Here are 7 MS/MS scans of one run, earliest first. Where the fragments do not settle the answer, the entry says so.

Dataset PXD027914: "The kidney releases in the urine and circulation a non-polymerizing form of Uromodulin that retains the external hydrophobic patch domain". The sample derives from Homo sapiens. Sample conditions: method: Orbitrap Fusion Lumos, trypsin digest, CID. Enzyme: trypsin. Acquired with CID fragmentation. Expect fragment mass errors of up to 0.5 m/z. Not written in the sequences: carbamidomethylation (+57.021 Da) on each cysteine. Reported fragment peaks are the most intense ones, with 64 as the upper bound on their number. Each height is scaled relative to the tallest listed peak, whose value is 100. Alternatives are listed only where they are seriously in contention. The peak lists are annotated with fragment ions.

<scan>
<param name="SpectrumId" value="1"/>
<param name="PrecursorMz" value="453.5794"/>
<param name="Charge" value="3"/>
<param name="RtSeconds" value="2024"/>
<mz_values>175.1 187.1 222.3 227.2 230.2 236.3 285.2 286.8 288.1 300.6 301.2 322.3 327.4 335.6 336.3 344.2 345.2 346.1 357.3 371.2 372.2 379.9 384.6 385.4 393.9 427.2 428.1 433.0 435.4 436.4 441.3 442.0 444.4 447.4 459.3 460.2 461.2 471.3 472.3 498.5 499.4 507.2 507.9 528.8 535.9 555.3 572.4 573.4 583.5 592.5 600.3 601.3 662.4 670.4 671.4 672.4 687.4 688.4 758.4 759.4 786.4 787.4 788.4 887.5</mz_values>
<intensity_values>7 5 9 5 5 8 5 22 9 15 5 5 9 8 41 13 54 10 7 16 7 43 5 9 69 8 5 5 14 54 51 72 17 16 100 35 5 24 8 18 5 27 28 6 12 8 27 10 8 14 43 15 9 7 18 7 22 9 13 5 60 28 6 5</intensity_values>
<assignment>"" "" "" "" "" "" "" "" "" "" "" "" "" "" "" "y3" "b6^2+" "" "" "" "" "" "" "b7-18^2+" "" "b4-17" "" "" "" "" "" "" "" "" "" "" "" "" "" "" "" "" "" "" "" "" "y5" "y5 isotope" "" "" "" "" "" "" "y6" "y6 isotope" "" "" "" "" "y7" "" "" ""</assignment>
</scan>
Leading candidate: VKDTEDVPMILV
Chance of being right: 45%
Alternative assignments: FRHCSLLRNR (confidence 20%)
The evidence is split between these peptides.

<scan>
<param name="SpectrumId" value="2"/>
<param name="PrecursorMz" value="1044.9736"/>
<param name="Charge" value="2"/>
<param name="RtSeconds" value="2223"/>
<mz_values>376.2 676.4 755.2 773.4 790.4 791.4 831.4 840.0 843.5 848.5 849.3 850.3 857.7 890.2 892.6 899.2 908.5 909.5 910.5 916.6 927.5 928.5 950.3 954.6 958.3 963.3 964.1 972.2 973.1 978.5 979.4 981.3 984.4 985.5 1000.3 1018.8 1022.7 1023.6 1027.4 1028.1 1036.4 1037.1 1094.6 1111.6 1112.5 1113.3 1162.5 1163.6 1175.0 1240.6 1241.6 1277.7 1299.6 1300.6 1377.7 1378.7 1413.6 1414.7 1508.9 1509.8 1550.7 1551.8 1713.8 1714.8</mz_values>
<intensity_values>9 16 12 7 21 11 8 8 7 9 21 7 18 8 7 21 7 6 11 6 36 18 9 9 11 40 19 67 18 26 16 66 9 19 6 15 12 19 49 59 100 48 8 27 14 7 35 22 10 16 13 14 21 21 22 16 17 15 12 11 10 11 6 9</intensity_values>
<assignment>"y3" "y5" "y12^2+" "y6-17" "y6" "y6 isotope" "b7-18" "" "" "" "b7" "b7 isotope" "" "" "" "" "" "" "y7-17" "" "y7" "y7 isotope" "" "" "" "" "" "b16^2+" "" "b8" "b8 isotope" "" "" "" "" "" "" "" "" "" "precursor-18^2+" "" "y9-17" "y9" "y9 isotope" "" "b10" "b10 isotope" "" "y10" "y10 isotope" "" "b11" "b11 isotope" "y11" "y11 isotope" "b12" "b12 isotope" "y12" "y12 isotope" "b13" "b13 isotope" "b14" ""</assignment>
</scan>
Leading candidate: FSCSVMHEALHNHYTQK
Chance of being right: 99%
Modified residues: only the fixed ones; Formula: C90H133N27O27S2; Precursor error: +1.0 ppm; Peptide ends: one end was not made by the enzyme

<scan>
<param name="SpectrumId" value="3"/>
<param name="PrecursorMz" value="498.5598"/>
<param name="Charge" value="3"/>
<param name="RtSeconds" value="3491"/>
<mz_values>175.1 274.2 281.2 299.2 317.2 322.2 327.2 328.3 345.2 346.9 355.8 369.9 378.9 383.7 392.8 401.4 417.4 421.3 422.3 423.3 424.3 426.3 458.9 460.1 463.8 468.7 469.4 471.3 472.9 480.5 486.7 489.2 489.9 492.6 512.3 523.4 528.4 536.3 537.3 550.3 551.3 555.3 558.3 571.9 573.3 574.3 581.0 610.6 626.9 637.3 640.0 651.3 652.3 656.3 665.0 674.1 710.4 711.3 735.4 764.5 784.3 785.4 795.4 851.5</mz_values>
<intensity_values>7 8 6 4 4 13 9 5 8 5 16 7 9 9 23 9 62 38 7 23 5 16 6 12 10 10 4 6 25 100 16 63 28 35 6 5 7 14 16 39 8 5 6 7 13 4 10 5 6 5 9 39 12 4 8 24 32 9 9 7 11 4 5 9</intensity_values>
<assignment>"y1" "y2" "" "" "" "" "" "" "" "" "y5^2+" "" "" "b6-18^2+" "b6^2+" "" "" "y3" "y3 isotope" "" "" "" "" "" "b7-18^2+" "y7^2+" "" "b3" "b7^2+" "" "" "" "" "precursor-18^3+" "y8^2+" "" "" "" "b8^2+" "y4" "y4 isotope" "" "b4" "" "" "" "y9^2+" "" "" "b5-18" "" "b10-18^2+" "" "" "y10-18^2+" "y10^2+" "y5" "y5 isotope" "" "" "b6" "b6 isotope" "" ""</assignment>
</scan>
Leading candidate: FWHSPECEFVR
Chance of being right: 99%
Modified residues: only the fixed ones; Formula: C69H92N18O18S; Precursor error: +1.2 ppm; Peptide ends: one end was not made by the enzyme

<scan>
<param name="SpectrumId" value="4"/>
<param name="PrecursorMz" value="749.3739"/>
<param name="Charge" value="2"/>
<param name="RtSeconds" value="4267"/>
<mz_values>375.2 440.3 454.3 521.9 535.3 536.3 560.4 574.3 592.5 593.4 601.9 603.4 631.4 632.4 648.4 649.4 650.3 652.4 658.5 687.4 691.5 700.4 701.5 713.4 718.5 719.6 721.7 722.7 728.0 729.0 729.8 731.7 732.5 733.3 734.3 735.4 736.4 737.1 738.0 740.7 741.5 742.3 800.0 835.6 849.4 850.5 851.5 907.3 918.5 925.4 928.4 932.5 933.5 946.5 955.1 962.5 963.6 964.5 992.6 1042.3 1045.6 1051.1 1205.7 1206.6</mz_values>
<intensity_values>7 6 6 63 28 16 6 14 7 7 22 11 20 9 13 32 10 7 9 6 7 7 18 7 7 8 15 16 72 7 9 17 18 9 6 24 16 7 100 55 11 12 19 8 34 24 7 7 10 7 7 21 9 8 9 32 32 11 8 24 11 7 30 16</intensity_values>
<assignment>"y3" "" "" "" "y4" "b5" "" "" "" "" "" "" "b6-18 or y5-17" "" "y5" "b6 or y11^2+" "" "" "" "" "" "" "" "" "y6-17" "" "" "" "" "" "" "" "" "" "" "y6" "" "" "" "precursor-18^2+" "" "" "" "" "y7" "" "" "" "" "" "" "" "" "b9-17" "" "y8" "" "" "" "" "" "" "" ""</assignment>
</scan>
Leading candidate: VTDGYLNSLCTVR
Chance of being right: 99%
Modified residues: only the fixed ones; Formula: C63H104N18O22S; Precursor error: +2.6 ppm; Peptide ends: one end was not made by the enzyme

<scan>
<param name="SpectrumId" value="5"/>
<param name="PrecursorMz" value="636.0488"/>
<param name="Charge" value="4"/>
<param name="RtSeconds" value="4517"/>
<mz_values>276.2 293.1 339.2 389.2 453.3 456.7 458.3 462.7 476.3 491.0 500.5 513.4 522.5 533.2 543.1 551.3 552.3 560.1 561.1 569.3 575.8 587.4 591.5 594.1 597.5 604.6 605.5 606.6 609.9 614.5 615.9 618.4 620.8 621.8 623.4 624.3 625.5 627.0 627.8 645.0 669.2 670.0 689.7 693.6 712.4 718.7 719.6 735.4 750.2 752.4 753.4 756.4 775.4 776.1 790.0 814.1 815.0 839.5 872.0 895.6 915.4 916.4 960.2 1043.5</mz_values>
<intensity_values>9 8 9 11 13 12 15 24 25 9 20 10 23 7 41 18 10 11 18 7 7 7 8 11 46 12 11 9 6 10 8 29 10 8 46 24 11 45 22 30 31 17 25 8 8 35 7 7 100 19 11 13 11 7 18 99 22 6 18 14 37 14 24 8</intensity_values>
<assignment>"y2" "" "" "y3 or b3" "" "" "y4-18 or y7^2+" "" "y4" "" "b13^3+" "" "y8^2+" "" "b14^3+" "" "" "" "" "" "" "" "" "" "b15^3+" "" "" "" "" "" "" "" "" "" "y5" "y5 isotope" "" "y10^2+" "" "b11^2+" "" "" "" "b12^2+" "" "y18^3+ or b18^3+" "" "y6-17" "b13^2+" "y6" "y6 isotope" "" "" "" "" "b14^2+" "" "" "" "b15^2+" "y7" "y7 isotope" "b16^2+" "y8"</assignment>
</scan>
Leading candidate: LDCRHEN(deam)TSSSPIQYEFSLTR
Chance of being right: 65%

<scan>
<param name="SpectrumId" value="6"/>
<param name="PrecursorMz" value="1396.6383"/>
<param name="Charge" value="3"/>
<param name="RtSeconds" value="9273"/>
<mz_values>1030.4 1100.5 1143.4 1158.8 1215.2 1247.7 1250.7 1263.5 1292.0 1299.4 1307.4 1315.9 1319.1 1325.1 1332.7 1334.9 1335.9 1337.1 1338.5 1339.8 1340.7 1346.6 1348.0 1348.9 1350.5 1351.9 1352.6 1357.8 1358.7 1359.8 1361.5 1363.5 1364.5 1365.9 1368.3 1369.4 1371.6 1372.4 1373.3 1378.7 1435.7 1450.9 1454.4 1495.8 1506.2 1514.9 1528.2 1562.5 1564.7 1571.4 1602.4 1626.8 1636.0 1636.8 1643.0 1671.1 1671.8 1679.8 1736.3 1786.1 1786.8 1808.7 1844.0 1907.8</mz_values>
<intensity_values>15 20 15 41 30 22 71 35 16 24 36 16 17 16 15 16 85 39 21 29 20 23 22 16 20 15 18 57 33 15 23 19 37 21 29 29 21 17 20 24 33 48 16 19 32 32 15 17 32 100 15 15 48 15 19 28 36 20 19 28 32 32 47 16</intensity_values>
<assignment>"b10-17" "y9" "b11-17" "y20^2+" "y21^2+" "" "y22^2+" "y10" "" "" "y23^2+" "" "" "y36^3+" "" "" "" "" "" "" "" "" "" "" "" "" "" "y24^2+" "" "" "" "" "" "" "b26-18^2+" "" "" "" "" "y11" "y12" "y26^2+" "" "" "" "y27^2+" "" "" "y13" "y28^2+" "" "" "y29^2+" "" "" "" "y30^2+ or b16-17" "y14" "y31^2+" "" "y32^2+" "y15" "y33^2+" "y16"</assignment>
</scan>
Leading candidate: QSTGQDTEAELQDATLALHGLTVEDEGN(deam)YTCEFATFPK
Chance of being right: 95%
Modified residues: deamidation on N28; Formula: C179H271N45O69S; Precursor error: +3.1 ppm

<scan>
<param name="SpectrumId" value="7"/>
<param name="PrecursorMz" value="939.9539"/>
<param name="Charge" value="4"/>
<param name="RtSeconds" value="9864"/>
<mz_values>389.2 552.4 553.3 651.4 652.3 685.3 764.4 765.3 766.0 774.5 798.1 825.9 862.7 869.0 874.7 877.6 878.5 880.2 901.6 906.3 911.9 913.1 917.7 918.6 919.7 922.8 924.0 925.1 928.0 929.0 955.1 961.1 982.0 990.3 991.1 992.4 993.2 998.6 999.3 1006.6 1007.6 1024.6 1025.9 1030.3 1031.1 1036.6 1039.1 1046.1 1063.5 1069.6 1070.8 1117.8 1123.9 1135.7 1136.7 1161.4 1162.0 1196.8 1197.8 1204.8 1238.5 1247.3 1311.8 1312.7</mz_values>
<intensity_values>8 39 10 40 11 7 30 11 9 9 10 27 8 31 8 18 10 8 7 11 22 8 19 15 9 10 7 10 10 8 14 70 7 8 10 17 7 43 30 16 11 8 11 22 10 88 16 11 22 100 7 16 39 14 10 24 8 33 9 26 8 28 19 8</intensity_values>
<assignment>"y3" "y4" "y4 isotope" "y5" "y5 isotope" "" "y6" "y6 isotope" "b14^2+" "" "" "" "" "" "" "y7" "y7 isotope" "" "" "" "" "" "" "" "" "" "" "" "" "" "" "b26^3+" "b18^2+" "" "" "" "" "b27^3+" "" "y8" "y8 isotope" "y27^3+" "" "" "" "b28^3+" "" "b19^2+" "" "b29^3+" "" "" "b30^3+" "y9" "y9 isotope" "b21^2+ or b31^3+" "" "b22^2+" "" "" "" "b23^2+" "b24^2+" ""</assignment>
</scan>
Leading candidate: SLPCDICKDVVTAAGDM(ox)LKDN(deam)ATEEEILVYLEK
Chance of being right: 60%
Alternative assignments: SLP(ox)CDICKDVVTAAGDMLKDN(deam)ATEEEILVYLEK (confidence 30%)
Too few site-determining ions to place the modification firmly.